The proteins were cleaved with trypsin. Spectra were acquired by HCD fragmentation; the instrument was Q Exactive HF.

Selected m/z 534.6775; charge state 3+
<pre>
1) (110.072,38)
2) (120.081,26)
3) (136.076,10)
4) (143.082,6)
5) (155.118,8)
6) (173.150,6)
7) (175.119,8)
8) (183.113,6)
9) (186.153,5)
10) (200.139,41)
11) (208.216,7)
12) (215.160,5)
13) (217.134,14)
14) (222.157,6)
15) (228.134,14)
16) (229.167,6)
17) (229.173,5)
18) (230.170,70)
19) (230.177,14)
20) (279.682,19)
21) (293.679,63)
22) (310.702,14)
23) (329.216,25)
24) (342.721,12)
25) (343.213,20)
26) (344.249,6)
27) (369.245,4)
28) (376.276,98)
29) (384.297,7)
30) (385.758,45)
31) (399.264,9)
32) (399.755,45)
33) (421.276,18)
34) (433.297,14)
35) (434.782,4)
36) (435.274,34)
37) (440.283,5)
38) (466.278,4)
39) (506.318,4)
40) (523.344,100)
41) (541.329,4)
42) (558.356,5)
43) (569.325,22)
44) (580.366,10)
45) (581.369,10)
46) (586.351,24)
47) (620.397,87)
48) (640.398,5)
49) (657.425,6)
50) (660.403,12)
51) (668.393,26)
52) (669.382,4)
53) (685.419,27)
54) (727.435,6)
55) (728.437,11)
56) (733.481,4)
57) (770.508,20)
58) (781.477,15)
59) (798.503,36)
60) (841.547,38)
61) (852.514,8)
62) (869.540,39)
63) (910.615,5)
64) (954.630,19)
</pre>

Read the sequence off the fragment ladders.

The precursor's neutral mass is 1601.011 Da, given m/z 534.6775 and charge 3+.

The y series is read from the C-terminus and starts from water plus a proton (19.018):
y1 376.276: +357.258 = K(+229.16)
y2 523.344: +147.068 = F
y3 620.397: +97.053 = P
y4 733.481: +113.084 = L/I
From the final y ion to the whole peptide (MH+): 868.54 = an open gap

Starting from a proton (1.007), the b series reads from the N-terminus:
b 586.351: +585.344 = an open gap
b 685.419: +99.068 = V
b 798.503: +113.084 = L/I
b 869.540: +71.037 = A

Reading, N- to C-terminus: [585.344]VLALPFK[TMT6plex] (unresolved stretches are given as masses). Leu and Ile weigh the same, so both are written L.

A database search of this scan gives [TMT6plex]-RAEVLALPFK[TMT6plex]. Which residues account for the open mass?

Gap 585.344 -> [TMT6plex]-RAE (585.344)
Whole peptide: calculated 1601.007 Da, measured 1601.011.

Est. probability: 0.99
Fragment ions:
523.344: y2
376.276: y1
620.397: y3
230.170: tag ion
293.679: b3++
399.755: b5++
869.540: b6
841.547: a6
798.503: b5
435.274: b6++
685.419: b4
668.393: b4-NH3
120.081: imm F
586.351: b3
569.325: b3-NH3
343.213: b4++
770.508: a5
781.477: b5-NH3
310.702: y3++
852.514: b6-NH3
657.425: a4
558.356: a3
440.283: b2-NH3
506.318: y2-NH3
733.481: y4